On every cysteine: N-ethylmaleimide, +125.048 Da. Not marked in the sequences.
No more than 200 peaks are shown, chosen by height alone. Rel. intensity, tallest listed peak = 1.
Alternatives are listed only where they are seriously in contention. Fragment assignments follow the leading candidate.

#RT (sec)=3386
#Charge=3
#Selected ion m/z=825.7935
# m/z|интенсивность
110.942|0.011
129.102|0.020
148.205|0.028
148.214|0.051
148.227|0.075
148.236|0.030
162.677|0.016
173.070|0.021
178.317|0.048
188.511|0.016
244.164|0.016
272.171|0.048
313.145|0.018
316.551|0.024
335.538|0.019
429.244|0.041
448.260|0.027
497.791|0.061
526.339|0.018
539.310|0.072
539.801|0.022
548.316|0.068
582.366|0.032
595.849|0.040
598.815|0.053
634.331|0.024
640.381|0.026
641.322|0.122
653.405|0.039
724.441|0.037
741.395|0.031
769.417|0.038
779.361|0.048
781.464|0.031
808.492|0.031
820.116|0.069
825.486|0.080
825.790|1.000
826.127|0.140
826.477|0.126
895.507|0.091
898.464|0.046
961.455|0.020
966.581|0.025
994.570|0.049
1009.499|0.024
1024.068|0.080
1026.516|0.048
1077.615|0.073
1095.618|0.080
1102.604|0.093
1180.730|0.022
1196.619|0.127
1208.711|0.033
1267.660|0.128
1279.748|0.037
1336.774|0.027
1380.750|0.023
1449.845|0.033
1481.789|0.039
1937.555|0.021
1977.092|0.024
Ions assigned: 129.102 -> y1-H2O, 244.164 -> y2, 429.244 -> y4, 448.260 -> b9++, 497.791 -> b10++, 539.310 -> b11-H2O++, 539.801 -> b11-NH3++, 548.316 -> b11++, 582.366 -> b5, 595.849 -> b12-H2O++, 598.815 -> y11++, 634.331 -> y12++, 640.381 -> b13++, 641.322 -> y6, 653.405 -> b6, 724.441 -> b7, 741.395 -> y14++, 769.417 -> y7, 781.464 -> b8, 820.116 -> parent-NH3+++, 825.790 -> parent+++, 826.127 -> parent+++ 13C, 895.507 -> b9, 898.464 -> y8, 966.581 -> a10, 994.570 -> b10, 1009.499 -> y9-NH3, 1024.068 -> b20++, 1026.516 -> y9, 1077.615 -> b11-H2O, 1095.618 -> b11, 1196.619 -> y11, 1208.711 -> b12, 1267.660 -> y12, 1279.748 -> b13, 1336.774 -> b14, 1380.750 -> y13, 1449.845 -> b15, 1481.789 -> y14
First choice: RQALLAAGNVTIAGLQEKPDQGPK (secure, 99%)
Molecular formula: C107H183N33O34
Calculated monoisotopic mass: 2474.3605 Da
Explained intensity: 77%
Observed mass: 2474.359 Da

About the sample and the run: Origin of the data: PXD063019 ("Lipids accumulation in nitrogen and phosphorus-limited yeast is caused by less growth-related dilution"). The study's record names Yarrowia lipolytica and Rhodotorula toruloides. The sample: strain: IFO0880; material: cells; method: label-free data-dependent acquisition, Orbitrap Fusion Lumos. The digesting enzyme was trypsin. Note that fragmentation was by HCD.